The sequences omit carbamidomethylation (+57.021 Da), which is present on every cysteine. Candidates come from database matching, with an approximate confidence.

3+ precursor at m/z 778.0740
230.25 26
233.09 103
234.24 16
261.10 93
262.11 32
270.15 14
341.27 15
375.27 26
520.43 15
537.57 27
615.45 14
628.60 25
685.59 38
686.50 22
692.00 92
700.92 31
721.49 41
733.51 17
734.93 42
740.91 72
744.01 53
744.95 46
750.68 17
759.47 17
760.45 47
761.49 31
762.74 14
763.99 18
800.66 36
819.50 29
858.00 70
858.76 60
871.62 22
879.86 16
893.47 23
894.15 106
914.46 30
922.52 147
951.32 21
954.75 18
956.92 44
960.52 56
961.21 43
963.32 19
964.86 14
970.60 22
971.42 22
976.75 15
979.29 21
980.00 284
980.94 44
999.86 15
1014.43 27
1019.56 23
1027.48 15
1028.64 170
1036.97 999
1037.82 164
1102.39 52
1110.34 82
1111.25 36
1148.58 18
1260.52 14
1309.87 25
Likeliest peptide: IFNNGADLSGITEEN[Deamidated]APLKLSK
Match probability: 0.70
Alternative assignments: IFNN[Deamidated]GADLSGITEENAPLKLSK (confidence 0.15)
Precursor neutral mass: 2331.200 Da
Identified fragments (top candidate): y8+ = 871.62, y13++ = 700.92, y17++ = 894.15, y18++ = 922.52, y19++ = 980.00, y20++ = 1036.97, y21++ = 1110.34, b2+ = 261.10, b3+ = 375.27, b11+ = 1102.39, y13-H2O++ = 692.00, b9-H2O+ = 914.46, a2+ = 233.09

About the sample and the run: Sample origin: Mus musculus. The enzyme used for digestion was trypsin. Data were collected on LTQ Orbitrap Elite. The fragment scans are low resolution (about ±0.5 m/z).